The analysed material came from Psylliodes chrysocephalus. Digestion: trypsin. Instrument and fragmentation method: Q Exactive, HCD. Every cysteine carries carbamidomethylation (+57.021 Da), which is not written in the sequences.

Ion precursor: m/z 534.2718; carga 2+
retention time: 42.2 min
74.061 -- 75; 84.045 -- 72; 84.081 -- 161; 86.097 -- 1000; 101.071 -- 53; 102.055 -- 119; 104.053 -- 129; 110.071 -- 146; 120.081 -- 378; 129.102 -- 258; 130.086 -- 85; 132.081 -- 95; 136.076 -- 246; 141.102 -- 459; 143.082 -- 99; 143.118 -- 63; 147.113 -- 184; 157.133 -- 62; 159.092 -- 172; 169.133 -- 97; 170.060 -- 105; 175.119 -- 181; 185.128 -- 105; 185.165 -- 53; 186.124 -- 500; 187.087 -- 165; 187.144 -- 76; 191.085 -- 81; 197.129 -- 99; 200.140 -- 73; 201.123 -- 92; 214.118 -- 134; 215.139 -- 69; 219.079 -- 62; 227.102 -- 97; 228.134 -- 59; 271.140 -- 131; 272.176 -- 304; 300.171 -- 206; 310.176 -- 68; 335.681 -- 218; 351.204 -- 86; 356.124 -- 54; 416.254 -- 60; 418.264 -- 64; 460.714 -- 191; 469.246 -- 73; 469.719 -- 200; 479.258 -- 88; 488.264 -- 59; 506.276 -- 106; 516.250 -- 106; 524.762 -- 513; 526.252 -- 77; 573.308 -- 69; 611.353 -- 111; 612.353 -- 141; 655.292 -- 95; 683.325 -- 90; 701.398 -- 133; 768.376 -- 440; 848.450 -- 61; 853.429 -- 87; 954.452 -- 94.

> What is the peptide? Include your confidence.
LWLEDTYK
Confidence: almost certain

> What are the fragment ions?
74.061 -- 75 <imm. T>; 84.045 -- 72 <imm. E-H2O>; 84.081 -- 161 <imm. K-NH3>; 86.097 -- 1000 <imm. L/I>; 101.071 -- 53 <none>; 102.055 -- 119 <imm. E>; 104.053 -- 129 <none>; 110.071 -- 146 <none>; 120.081 -- 378 <none>; 129.102 -- 258 <y1-H2O>; 130.086 -- 85 <y1-NH3>; 132.081 -- 95 <none>; 136.076 -- 246 <imm. Y>; 141.102 -- 459 <none>; 143.082 -- 99 <none>; 143.118 -- 63 <none>; 147.113 -- 184 <y1>; 157.133 -- 62 <none>; 159.092 -- 172 <imm. W>; 169.133 -- 97 <none>; 170.060 -- 105 <none>; 175.119 -- 181 <none>; 185.128 -- 105 <none>; 185.165 -- 53 <none>; 186.124 -- 500 <none>; 187.087 -- 165 <none>; 187.144 -- 76 <none>; 191.085 -- 81 <none>; 197.129 -- 99 <none>; 200.140 -- 73 <none>; 201.123 -- 92 <none>; 214.118 -- 134 <none>; 215.139 -- 69 <none>; 219.079 -- 62 <none>; 227.102 -- 97 <none>; 228.134 -- 59 <none>; 271.140 -- 131 <none>; 272.176 -- 304 <a2>; 300.171 -- 206 <b2>; 310.176 -- 68 <y2>; 335.681 -- 218 <none>; 351.204 -- 86 <none>; 356.124 -- 54 <none>; 416.254 -- 60 <none>; 418.264 -- 64 <none>; 460.714 -- 191 <none>; 469.246 -- 73 <none>; 469.719 -- 200 <none>; 479.258 -- 88 <none>; 488.264 -- 59 <none>; 506.276 -- 106 <none>; 516.250 -- 106 <none>; 524.762 -- 513 <none>; 526.252 -- 77 <y4>; 573.308 -- 69 <none>; 611.353 -- 111 <none>; 612.353 -- 141 <none>; 655.292 -- 95 <y5>; 683.325 -- 90 <none>; 701.398 -- 133 <none>; 768.376 -- 440 <y6>; 848.450 -- 61 <none>; 853.429 -- 87 <none>; 954.452 -- 94 <y7>.

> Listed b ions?
b2.

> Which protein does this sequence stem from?
28S ribosomal protein S30, mitochondrial (PSYICH_LOCUS7034, A0A9P0GEA2), residues 520 to 527.